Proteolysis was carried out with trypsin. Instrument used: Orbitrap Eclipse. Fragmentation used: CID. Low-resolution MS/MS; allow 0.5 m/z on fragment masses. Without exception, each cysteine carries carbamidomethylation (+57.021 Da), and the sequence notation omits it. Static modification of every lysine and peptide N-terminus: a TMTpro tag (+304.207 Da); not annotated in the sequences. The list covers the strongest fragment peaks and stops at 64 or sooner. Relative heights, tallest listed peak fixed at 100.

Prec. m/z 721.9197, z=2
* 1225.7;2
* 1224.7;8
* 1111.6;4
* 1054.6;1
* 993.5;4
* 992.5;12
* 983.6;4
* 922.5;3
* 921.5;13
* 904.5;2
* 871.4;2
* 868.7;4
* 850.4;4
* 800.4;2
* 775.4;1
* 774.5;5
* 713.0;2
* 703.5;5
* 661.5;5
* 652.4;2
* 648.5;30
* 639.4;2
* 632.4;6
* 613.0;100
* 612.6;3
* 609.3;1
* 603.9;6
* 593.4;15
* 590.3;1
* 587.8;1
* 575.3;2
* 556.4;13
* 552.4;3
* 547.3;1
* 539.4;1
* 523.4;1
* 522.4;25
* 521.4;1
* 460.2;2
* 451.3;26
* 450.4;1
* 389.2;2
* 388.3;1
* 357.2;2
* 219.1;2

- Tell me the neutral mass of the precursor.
  Evaluating 2 × (m/z − 1.00728) gives 1441.825 Da.

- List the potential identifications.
  ESLTDAAK (probable, 95%)

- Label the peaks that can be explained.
  451.3 y1 | 522.4 y2 | 523.4 y2 13C | 593.4 y3 | 713.0 precursor-H2O²⁺ | 850.4 b5 | 921.5 b6 | 992.5 b7 | 993.5 b7 13C